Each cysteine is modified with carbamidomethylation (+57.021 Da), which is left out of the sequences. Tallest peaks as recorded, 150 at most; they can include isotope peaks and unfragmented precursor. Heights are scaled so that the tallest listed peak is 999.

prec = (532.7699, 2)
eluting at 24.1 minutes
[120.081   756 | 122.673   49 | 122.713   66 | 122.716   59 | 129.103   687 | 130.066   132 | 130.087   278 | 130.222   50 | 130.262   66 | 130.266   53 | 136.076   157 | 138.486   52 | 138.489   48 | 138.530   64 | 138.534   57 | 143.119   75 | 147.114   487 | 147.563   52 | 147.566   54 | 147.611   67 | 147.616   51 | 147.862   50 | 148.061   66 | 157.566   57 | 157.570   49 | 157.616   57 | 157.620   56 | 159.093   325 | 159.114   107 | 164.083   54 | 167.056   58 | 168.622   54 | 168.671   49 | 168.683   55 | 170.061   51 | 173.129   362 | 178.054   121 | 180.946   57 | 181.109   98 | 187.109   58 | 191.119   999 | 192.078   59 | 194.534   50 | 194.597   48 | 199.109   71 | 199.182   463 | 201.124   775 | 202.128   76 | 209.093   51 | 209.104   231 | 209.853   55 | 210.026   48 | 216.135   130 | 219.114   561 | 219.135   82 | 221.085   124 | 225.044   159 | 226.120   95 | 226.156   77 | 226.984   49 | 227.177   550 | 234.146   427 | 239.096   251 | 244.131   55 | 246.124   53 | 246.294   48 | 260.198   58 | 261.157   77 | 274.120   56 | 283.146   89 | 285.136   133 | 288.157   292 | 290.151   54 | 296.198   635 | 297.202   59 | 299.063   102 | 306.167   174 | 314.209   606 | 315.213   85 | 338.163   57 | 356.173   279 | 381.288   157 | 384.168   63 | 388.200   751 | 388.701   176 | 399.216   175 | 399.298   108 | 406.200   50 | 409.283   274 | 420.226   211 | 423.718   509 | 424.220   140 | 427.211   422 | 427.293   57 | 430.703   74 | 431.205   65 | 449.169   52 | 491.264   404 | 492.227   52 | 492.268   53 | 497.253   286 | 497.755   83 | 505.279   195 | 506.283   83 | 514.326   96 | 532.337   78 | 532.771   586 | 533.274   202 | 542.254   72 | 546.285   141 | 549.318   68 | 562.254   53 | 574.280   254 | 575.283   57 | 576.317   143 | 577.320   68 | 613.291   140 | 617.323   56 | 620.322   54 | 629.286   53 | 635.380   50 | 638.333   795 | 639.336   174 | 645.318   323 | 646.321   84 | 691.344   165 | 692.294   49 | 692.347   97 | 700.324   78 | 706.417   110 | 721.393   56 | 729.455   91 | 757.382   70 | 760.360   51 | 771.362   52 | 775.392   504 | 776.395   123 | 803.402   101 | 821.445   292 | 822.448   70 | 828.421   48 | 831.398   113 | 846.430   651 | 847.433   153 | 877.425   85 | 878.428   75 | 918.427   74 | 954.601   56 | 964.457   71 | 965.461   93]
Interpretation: AFAHFAWSK, very high, 99%
Modifications: none
Elemental formula: C53H69N13O11
Monoisotopic mass: 1063.5240 Da
Precursor error: +1.2 ppm
Share of listed intensity explained: 54%
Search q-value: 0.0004
Taxon: Kuenenia stuttgartiensis
Order not fixed by the main ion series: none
Fragment matches: 120.081 imm F, 129.103 y_1-H2O, 130.087 y_1-NH3, 147.114 y_1, 159.093 imm W, 181.109 internal AH-CO, 191.119 a_2, 209.104 internal AH, 216.135 y_2-H2O, 219.114 b_2, 234.146 y_2, 246.124 internal WS-CO, 274.120 internal WS, 285.136 internal HF, 290.151 b_3, 356.173 internal FAH, 388.200 y_6(2+), 388.701 y_6(2+) 13C, 399.216 a_4, 420.226 y_3, 423.718 y_7(2+), 424.220 y_7(2+) 13C, 427.211 b_4, 491.264 y_4, 492.227 internal FAWS, 492.268 y_4 13C, 497.253 y_8(2+), 497.755 y_8(2+) 13C, 532.771 p(2+), 533.274 p(2+) 13C, 542.254 internal HFAW, 546.285 a_5, 574.280 b_5, 575.283 b_5 13C, 617.323 a_6, 620.322 y_5-H2O, 638.333 y_5, 639.336 y_5 13C, 645.318 b_6, 646.321 b_6 13C, 757.382 y_6-H2O, 775.392 y_6, 776.395 y_6 13C, 803.402 a_7, 828.421 y_7-H2O, 831.398 b_7, 846.430 y_7, 847.433 y_7 13C, 918.427 b_8

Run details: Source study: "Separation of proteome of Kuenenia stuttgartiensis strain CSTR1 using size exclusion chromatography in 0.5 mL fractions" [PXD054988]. Sample origin: Candidatus Kuenenia stuttgartensis. Digestion: trypsin. Recorded with HCD fragmentation (instrument: Orbitrap Fusion).